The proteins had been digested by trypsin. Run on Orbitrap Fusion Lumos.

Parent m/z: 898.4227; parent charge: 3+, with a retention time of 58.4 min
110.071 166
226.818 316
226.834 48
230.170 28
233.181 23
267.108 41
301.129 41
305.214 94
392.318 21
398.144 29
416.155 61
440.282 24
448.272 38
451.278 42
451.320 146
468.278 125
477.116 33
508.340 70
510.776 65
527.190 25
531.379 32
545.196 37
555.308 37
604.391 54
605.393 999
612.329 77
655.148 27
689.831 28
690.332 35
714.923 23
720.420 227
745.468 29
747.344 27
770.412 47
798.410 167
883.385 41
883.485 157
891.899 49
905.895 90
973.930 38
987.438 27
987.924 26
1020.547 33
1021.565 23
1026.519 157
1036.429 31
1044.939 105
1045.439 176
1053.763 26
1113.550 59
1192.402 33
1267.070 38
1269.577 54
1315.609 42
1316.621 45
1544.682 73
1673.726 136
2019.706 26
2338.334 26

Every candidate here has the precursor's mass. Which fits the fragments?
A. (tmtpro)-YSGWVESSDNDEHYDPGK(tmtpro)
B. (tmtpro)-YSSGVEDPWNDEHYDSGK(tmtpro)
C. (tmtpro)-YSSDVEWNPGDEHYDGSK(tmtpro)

Choice A, (tmtpro)-YSGWVESSDNDEHYDPGK(tmtpro).

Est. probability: 99%
Interpreted peaks:
605.393 → y3
720.420 → y4
1045.439 → b15++ M+1
798.410 → b4
110.071 → immonium H
883.485 → y5
1026.519 → b6
451.320 → y1
1673.726 → b12
468.278 → b1
1044.939 → b15++
305.214 → tag ion
905.895 → b13++
612.329 → b3
1544.682 → b11
508.340 → y2
510.776 → y6++
416.155 → internal HYD
1113.550 → b7
770.412 → a4
1316.621 → b9 M+1
1315.609 → b9
267.108 → internal EH
301.129 → internal HY
545.196 → internal DEHY
555.308 → b2
690.332 → y9++ M+1
1020.547 → y6
1036.429 → b15-NH3++
689.831 → y9++
747.344 → y10++
440.282 → a1